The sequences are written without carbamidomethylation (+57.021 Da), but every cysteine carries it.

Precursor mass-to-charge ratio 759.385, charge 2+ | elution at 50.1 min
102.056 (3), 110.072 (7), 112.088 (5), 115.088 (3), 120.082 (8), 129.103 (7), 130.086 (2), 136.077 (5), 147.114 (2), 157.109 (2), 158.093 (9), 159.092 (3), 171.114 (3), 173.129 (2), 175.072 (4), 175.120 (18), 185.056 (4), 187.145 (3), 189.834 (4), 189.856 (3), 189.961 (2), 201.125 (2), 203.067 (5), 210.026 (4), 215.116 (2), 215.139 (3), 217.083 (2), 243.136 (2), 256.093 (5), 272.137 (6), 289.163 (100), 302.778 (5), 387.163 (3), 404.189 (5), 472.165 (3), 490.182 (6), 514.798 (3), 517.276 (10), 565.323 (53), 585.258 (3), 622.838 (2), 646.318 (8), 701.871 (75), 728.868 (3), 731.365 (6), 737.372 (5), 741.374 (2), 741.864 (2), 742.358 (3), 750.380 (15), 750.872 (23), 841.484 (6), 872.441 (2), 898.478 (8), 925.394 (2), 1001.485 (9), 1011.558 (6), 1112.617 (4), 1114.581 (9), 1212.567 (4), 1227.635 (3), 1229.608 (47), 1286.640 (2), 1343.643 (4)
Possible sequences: {"DSADTLRLELDGGR": 0.99}
Modifications: none
Formula: C61H104N20O25
Calculated monoisotopic mass: 1516.7481 Da
Bond coverage: 11 of 13
Observed mass: 1516.755 Da
Residues the ladder does not order: L6-L8
Explained peaks:
102.056 → imm. E
112.088 → imm. R-NH3
157.109 → y1-H2O+
158.093 → y1-NH3+
175.072 → a2+
175.120 → y1+
185.056 → b2-H2O+
187.145 → int(TL-CO)
203.067 → b2+
215.116 → y2-NH3+
215.139 → int(TL)
217.083 → int(DT)
243.136 → int(LE)
256.093 → b3-H2O+
272.137 → y3-NH3+
289.163 → y3+
387.163 → y4-NH3+
404.189 → y4+
472.165 → b5-H2O+
490.182 → b5+
514.798 → y9++
517.276 → y5+
565.323 → y10++
585.258 → b6-H2O+
622.838 → y11++
646.318 → y6+
701.871 → y13++
750.380 → precursor-H2O++
750.872 → precursor-NH3++
872.441 → b8+
898.478 → y8-NH3+
1001.485 → b9+
1011.558 → y9-NH3+
1112.617 → y10-NH3+
1114.581 → b10+
1212.567 → b11-NH3+
1227.635 → y11-NH3+
1229.608 → b11+
1286.640 → b12+
1343.643 → b13+

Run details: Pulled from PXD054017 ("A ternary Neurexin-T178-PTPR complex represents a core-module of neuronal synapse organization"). Organisms in this study: Mus musculus and Rattus norvegicus. For digestion, trypsin was used. The peptide ions were fragmented by HCD.